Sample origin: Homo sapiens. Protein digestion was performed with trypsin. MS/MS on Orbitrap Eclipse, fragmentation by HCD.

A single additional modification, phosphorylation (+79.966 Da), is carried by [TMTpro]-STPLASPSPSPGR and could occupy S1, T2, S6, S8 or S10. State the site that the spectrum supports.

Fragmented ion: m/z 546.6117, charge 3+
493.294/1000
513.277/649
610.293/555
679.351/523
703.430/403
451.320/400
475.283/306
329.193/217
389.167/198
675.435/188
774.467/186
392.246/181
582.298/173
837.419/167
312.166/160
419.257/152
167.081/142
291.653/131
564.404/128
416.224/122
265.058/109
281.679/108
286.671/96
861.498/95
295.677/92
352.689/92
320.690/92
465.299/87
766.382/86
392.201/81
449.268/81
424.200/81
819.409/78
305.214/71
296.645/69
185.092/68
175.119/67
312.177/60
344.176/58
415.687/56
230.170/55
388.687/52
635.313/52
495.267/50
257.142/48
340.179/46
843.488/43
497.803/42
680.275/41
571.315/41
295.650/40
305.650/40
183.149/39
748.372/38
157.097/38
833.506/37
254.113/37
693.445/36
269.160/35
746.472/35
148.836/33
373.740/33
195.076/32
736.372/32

Modification at S8 explains y7++ at 389.167, y6 at 680.275 and b6 at 861.498; modification at S6 does not. The ion evidence from y5++ at 257.142, y4 at 416.224 and y5 at 513.277 matches a modified S8 and not a modification on S10. The modification must be on S8, not on T2, to fit y7++ at 389.167, b2 at 493.294 and b4 at 703.430. The site turns out to be S8: [TMTpro]-STPLASPS[Phospho]PSPGR.

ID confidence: 99%
What each peak is: internal SP-CO at 157.10; internal SP-H2O at 167.08; y1 at 175.12; internal SP at 185.09; y5++ at 257.14; internal PS[Phospho] at 265.06; y6-H3PO4++ at 291.65; intact tag at 305.21; y3-NH3 at 312.17; y3 at 329.19; y7-H3PO4++ at 340.18; y7++ at 389.17; b1 at 392.25; y4 at 416.22; a2 at 465.30; b2-H2O at 475.28; b2 at 493.29; y5-H2O at 495.27; y5 at 513.28; y6-H3PO4 at 582.30; a4 at 675.44; y7-H3PO4 at 679.35; y6 at 680.28; b4 at 703.43; a5 at 746.47; y8-H3PO4 at 766.38; b5 at 774.47; precursor++ at 819.41; a6 at 833.51; y9-H3PO4 at 837.42; b6-H2O at 843.49; b6 at 861.50